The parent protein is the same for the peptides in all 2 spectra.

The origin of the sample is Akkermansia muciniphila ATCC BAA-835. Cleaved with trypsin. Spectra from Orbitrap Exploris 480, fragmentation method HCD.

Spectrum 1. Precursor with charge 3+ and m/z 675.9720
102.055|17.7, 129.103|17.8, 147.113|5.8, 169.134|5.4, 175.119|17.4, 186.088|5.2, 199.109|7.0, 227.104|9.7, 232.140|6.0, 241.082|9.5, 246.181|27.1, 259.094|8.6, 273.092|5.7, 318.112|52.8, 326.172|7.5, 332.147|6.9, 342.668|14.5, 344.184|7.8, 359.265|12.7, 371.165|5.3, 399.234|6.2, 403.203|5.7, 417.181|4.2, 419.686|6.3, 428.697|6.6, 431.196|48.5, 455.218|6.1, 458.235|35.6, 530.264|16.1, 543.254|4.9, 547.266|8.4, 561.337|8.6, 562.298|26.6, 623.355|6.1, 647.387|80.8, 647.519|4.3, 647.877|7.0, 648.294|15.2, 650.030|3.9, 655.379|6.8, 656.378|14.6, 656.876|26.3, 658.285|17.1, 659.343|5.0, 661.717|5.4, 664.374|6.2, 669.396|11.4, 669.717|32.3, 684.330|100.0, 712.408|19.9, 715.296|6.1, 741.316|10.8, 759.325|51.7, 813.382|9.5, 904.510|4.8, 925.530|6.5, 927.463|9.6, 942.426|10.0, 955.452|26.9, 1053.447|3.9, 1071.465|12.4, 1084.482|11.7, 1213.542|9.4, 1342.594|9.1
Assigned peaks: 175.119 = y1 +R, 232.140 = y2 +G, 458.235 = y4 +PE, 684.330 = y6 +PE, 342.668 = y6++, 813.382 = y7 +E, 942.426 = y8 +E, 1071.465 = y9 +E, 543.254 = b4, 658.285 = b5 +D, 759.325 = b6 +T, 428.697 = b7++ +P, 955.452 = b8 +V, 1084.482 = b9 +E, 1213.542 = b10 +E, 1342.594 = b11 +E, 1053.447 = y9-H2O, 741.316 = b6-H2O, 371.165 = b6-H2O++, 419.686 = b7-H2O++, 927.463 = a8, 326.172 = int. PVE, 455.218 = int. PVEE, 102.055 = imm. E
Interpretation: RQEEDTPVEEEPEPEGR
Confidence: almost certain, 99%
Next best: none in contention

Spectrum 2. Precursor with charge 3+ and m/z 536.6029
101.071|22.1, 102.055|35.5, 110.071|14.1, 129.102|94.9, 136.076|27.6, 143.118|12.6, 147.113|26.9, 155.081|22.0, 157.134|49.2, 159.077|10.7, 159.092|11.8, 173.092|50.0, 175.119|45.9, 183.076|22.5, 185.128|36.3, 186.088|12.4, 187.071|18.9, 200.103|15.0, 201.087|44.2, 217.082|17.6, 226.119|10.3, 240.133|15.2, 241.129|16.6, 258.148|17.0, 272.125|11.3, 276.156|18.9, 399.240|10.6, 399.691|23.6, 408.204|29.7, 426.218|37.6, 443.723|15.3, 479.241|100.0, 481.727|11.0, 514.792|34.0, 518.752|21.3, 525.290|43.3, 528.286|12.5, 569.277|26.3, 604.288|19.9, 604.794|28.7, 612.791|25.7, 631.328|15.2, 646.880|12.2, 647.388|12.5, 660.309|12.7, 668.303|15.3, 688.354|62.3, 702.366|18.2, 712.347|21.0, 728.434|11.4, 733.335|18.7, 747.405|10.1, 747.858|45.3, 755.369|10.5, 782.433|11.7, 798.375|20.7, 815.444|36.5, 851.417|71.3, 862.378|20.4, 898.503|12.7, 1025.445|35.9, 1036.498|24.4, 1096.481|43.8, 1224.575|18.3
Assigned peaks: 147.113 = y1 +K, 276.156 = y2 +E, 604.288 = y5 +AQE, 733.335 = y6 +E, 862.378 = y7 +E, 1025.445 = y8 +Y, 1096.481 = y9 +A, 1224.575 = y10 +K, 612.791 = y10++, 747.858 = y13++ +AAQ, 185.128 = b2 +LA, 129.102 = y1-H2O, 258.148 = y2-H2O, 668.303 = y11-NH3++, 157.134 = a2, 101.071 = imm. Q, 102.055 = imm. E, 136.076 = imm. Y
Interpretation: LAAQKAYEEAQEEK
Confidence: almost certain, 99%
Next best: none in contention
Probably co-isolated: EAAEATGQYYVNHR, 3+, precursor 536.92. Ions: 175.119 = y1, 201.087 = b2, 272.125 = b3, 426.218 = y3, 525.290 = y4, 688.354 = y5, 851.417 = y6, 1036.498 = y8

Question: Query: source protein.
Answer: Peptidase M60 domain-containing protein (Amuc_1514, B2ULE8).

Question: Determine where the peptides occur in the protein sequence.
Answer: LAAQKAYEEAQEEK (96-109), RQEEDTPVEEEPEPEGR (148-164).

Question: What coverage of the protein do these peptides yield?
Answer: Coverage 5% (31/660 residues).